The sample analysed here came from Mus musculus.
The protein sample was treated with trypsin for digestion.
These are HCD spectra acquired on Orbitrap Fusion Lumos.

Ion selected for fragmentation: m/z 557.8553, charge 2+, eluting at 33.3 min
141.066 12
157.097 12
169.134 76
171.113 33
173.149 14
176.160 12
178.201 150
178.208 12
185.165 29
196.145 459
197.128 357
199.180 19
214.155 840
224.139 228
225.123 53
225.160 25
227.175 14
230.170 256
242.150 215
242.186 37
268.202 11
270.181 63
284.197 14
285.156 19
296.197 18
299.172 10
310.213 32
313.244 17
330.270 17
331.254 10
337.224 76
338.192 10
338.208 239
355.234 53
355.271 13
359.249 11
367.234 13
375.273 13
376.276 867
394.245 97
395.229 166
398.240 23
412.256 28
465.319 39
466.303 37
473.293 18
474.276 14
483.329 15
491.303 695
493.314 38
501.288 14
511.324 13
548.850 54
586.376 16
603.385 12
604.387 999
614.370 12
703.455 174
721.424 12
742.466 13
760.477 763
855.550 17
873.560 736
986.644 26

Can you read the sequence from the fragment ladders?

In neutral form, the 2+ precursor at m/z 557.8553 has a mass of 1113.696 Da.

For the y series, read from the C-terminus and start from water plus a proton (19.018):
y1 376.276: +357.258 = K(+229.16)
y2 491.303: +115.027 = D
y3 604.387: +113.084 = L/I
y4 703.455: +99.068 = V
y5 760.477: +57.022 = G
y6 873.560: +113.083 = L/I
y7 986.644: +113.084 = L/I
From the final y ion to the full peptide (MH+): 128.06 = Q

b ladder, starting at 1.007 for a proton, read from the N-terminus:
b2 242.150: +241.143 = a gap, perhaps L/I + Q
b3 355.234: +113.084 = L/I
b4 412.256: +57.022 = G
b5 511.324: +99.068 = V
Delta (MH+ - H2O - last b): 585.37 = a gap of unknown composition

The match is the peptide QILGVIDK[TMT6plex]. Its calculated mass is 1113.696 Da. The masses do not tell L from I, so that choice is not read from the ladders.

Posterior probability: 0.99
Fragment assignments: 157.097 is internal-GV; 171.113 is internal-LG; 199.180 is internal-IL-CO; 214.155 is a2; 224.139 is b2-H2O; 225.123 is b2-NH3; 227.175 is internal-IL; 230.170 is intact tag; 242.150 is b2; 270.181 is internal-LGV; 284.197 is internal-ILG; 337.224 is b3-H2O; 338.208 is b3-NH3; 355.234 is b3; 359.249 is y1-NH3; 376.276 is y1; 394.245 is b4-H2O; 395.229 is b4-NH3; 412.256 is b4; 473.293 is y2-H2O; 474.276 is y2-NH3; 483.329 is a5; 491.303 is y2; 493.314 is b5-H2O; 511.324 is b5; 548.850 is precursor-H2O++; 586.376 is y3-H2O; 604.387 is y3; 703.455 is y4; 721.424 is b7-H2O; 742.466 is y5-H2O; 760.477 is y5; 855.550 is y6-H2O; 873.560 is y6; 986.644 is y7